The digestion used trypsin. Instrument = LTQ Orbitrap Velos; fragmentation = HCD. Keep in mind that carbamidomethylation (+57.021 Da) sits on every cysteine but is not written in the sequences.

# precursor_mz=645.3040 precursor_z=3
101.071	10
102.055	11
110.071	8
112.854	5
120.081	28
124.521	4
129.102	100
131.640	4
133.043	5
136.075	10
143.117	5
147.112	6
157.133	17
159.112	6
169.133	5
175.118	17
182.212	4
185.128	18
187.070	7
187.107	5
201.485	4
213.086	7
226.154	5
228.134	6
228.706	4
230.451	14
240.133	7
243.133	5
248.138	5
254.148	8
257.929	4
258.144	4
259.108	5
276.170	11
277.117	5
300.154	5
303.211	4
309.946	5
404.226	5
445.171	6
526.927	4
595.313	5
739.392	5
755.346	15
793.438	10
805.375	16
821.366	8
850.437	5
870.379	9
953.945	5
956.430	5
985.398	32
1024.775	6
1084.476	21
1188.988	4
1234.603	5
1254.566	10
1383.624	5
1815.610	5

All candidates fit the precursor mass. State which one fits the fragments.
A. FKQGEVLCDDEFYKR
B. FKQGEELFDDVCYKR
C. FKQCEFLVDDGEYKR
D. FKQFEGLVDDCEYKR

Selected: D, FKQFEGLVDDCEYKR.

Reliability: 90%
Assignments:
101.071: immonium Q
102.055: immonium E
120.081: immonium F
133.043: immonium C(cam)
136.075: immonium Y
175.118: y1
276.170: b2
300.154: internal EGL
303.211: y2
404.226: b3
595.313: y4
755.346: y5
821.366: y13-17(2+)
850.437: b7
870.379: y6
985.398: y7
1084.476: y8
1254.566: y10
1383.624: y11